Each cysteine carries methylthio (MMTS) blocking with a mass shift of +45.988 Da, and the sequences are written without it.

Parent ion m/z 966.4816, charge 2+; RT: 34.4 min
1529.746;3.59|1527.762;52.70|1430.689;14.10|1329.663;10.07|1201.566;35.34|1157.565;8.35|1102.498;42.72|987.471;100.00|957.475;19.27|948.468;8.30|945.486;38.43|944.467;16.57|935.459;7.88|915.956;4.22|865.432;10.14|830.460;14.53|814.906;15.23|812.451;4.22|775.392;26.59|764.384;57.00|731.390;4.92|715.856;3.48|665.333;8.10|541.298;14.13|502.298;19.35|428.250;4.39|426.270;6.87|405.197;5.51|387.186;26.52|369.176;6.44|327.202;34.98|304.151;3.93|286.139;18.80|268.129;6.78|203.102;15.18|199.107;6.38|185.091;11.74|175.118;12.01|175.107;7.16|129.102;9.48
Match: TTTTPTKVDPDTGDVVER (near certain, 99%)
Formula: C80H134N22O33
Calculated mass: 1930.9484 Da
Precursor mass error: +0.1 ppm
Share of listed intensity explained: 90%
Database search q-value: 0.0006
Residues whose order the peaks leave open: P10-D11, T12-D14
Assignments:
987.471: y9
764.384: y14++
1527.762: y14
1102.498: y10
945.486: b9
1201.566: y11
327.202: PTK internal
775.392: y7
387.186: b4-H2O
502.298: y4
957.475: precursor-H2O++
286.139: b3-H2O
814.906: b16++
203.102: b2
830.460: b8
541.298: PTKVD internal
175.118: y1
185.091: b2-H2O
865.432: y16++
1329.663: y12
1157.565: b11
665.333: y12++
175.107: a2
426.270: PTKV internal
199.107: TP internal
405.197: b4
731.390: b7
428.250: TPTK internal
812.451: b8-H2O
915.956: y17++
304.151: b3
715.856: y13++

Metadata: Protein digestion was performed with trypsin. Method used for fragmentation: HCD.